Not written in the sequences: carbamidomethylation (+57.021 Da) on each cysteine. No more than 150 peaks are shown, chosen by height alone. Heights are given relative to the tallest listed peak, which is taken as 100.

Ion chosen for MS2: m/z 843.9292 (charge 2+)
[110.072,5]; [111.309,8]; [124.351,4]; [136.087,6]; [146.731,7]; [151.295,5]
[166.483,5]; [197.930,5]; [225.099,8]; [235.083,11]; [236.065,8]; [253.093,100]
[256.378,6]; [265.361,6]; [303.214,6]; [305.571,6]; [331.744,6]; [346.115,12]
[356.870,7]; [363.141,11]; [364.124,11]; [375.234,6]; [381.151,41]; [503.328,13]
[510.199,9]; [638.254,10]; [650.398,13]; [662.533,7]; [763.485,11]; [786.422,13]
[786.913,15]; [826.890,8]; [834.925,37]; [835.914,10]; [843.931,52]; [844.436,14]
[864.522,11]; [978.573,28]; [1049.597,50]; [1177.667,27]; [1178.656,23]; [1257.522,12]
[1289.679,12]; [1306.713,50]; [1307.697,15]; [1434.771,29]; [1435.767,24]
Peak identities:
mz,ion
110.072,immonium H
225.099,a2
235.083,b2-H2O
253.093,b2
303.214,y2
363.141,b3-H2O
364.124,b3-NH3
381.151,b3
503.328,y4
510.199,b4
638.254,b5
650.398,y5
763.485,y6
786.422,y13++
834.925,parent-H2O++
843.931,parent++
844.436,parent++ isotope
864.522,y7
978.573,y8
1177.667,y10
1289.679,y11-NH3
1306.713,y11
1434.771,y12
1435.767,y12 isotope
Likeliest peptide: DHQEQANTIFSLRK 0.99
Mods: none | Error: -2.8 ppm | Share of listed intensity explained: 70% | Protein: Caspase recruitment domain-containing protein 9 (CARD9, Q9H257) | Protein positions: 293-306 | Stretches of unproven order: S11-L12, R13-K14

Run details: The sample analysed here came from Homo sapiens. The proteins were cleaved with trypsin. How were the ions fragmented? By HCD.